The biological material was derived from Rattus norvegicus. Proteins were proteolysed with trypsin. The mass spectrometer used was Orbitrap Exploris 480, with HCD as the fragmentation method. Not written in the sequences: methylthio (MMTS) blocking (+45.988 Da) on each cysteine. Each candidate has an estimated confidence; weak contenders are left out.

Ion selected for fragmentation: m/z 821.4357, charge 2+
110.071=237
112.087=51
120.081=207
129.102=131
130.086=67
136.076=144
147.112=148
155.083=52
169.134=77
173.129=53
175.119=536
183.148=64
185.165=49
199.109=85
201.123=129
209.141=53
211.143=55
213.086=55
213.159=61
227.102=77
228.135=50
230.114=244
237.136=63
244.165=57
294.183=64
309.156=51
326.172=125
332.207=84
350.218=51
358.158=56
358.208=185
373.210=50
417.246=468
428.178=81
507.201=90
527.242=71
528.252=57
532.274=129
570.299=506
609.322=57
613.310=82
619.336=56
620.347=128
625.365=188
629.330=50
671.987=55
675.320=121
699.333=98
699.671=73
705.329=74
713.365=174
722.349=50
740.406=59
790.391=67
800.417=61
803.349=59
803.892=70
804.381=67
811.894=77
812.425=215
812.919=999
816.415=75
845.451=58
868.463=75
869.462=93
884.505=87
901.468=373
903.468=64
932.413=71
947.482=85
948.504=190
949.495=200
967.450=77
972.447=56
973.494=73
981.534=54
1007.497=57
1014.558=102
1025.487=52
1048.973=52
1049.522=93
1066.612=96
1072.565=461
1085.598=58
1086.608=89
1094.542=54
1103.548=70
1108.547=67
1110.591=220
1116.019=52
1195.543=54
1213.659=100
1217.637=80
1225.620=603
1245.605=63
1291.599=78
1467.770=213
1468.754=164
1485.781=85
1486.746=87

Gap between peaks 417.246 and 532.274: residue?
gap=115.028; residue=aspartate (D); residue mass=115.027

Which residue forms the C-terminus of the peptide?
Arginine, symbol R.

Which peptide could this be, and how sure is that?
RLQGDVAGALEDLER [firm]

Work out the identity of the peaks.
812.92: prec-NH3^2
1225.62: b12
175.12: y1
570.30: b5
417.25: y3
1072.57: y10
1110.59: b11
812.43: prec-H2O^2
532.27: y4
613.31: b12^2
868.46: b9
973.49: y9
740.41: b7
112.09: imm R-NH3
228.14: VAG internal

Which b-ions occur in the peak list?
b5, b7, b9, b11 and b12.

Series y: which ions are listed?
y1, y3, y4, y9 and y10.

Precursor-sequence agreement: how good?
The deviation from the calculated m/z of 821.4314 is +5.3 ppm.